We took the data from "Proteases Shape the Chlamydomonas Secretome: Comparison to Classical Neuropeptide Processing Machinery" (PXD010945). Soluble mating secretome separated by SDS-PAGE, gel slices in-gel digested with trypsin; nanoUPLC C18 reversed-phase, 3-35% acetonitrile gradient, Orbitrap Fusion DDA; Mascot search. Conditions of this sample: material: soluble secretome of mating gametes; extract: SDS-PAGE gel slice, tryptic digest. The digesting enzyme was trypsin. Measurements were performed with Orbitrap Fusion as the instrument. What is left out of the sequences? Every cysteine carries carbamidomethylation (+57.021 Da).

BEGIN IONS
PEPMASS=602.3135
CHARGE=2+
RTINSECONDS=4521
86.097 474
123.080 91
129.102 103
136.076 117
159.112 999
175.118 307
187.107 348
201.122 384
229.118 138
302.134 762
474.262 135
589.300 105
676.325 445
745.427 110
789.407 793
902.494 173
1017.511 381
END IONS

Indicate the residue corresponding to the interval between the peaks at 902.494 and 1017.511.
Peak-to-peak difference 115.017; matches aspartate (D), residue mass 115.027.

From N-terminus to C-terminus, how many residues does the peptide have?
Peptide length = 11 residues.

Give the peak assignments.
175.12 [y1+], 474.26 [y4+], 676.33 [y6+], 789.41 [y7+], 902.49 [y8+], 1017.51 [y9+], 187.11 [b2+], 302.13 [b3+], 159.11 [a2+], 201.12 [internal LS], 229.12 [internal DI], 86.10 [immonium L/I]

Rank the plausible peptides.
SVDILSDEAVR - 99%

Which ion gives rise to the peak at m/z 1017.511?
What appears at m/z 1017.511 is y9+, namely the last 9 residues (DILSDEAVR), charge 1+.

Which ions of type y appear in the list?
y1, y4, y6, y7, y8 and y9.